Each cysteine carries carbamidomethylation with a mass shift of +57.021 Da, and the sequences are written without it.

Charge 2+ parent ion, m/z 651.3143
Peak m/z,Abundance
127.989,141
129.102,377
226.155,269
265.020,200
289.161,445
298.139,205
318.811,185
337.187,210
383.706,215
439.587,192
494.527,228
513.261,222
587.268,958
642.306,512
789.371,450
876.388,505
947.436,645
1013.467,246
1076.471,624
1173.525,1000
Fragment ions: y2 289.161; y6 789.371; y7 876.388; y8 947.436; y9 1076.471; y10 1173.525; y10^2 587.268; b2 226.155; b5 513.261; b9 1013.467; b3-18 337.187; precursor-18^2 642.306; internal-PEA 298.139
Suggested sequence: KPEASHSFENR [99%]
Theoretical neutral mass: 1300.6160 Da
Matched intensity: 80%
Cleavages seen: 6 of 10
From protein: Isoform 2 of NADH dehydrogenase [ubiquinone] flavoprotein 3, mitochondrial (NDUFV3, P56181-2)
Protein's organism: Homo sapiens
Observed mass: 1300.614 Da
Order not shown by the fragments: H6-E9, N10-R11

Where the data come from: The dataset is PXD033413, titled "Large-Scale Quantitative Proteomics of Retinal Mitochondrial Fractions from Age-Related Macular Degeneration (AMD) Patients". The sample originates from Homo sapiens. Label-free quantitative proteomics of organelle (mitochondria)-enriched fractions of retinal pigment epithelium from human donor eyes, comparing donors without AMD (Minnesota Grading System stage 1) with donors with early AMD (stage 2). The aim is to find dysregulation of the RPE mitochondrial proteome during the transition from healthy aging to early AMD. Sample details: material: retinal pigment epithelium, organelle-enriched fraction; clinical group: no AMD (Minnesota Grading System stage 1). Cleaved with trypsin. Analysis was carried out on Orbitrap Fusion Lumos.